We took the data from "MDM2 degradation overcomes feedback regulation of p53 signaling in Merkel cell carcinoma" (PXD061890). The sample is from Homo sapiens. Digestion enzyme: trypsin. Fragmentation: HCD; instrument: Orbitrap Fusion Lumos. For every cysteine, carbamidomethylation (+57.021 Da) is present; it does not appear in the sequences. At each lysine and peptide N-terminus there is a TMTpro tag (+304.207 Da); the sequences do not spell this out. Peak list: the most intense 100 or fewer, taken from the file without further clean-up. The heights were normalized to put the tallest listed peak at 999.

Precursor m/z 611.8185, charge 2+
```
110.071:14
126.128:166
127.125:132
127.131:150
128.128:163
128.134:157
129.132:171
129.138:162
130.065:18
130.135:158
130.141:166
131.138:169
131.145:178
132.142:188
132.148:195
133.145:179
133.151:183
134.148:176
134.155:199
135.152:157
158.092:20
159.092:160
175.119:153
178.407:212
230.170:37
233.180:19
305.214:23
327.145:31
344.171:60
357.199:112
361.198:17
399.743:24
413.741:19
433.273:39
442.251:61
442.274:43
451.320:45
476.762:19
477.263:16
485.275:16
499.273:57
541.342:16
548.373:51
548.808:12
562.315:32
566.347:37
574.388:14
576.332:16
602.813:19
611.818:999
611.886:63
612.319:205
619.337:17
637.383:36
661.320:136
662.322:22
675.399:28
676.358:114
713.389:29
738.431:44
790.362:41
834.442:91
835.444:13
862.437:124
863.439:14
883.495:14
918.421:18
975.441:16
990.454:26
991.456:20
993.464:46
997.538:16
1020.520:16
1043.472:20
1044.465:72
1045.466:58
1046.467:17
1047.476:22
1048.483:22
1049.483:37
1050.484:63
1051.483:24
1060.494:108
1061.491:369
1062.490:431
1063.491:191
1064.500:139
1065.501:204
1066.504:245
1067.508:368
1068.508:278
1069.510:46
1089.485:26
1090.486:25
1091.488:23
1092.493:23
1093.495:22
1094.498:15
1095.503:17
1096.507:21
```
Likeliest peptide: QEGGWWR
Match confidence: 0.99
Next best: none close
Molecular formula: C50[13C]7H80N14[15N]2O14
Mass error: +0.7 ppm
Intensity explained: 56%
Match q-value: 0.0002
Source protein: 1-phosphatidylinositol 4,5-bisphosphate phosphodiesterase gamma-1 (PLCG1, P19174)
Protein positions: 824-830
Organism: Homo sapiens
Observed mass: 1221.622 Da
Interpreted peaks: 126.13 = reporter, 127.13 = reporter, 127.13 = reporter, 128.13 = reporter, 128.13 = reporter, 129.13 = reporter, 129.14 = reporter, 130.14 = reporter, 130.14 = reporter, 131.14 = reporter, 131.15 = reporter, 132.14 = reporter, 132.15 = reporter, 133.15 = reporter, 133.15 = reporter, 134.15 = reporter, 134.16 = reporter, 135.15 = reporter, 158.09 = y(1)-NH3, 159.09 = Imm-W, 175.12 = y(1), 305.21 = whole tag, 344.17 = y(2)-NH3, 361.20 = y(2), 433.27 = b(1), 562.32 = b(2), 602.81 = p-H2O++, 611.82 = p++, 612.32 = p++ isotope, 619.34 = b(3), 661.32 = y(5), 662.32 = y(5) isotope, 676.36 = b(4), 790.36 = y(6), 834.44 = a(5), 835.44 = a(5) isotope, 862.44 = b(5), 863.44 = b(5) isotope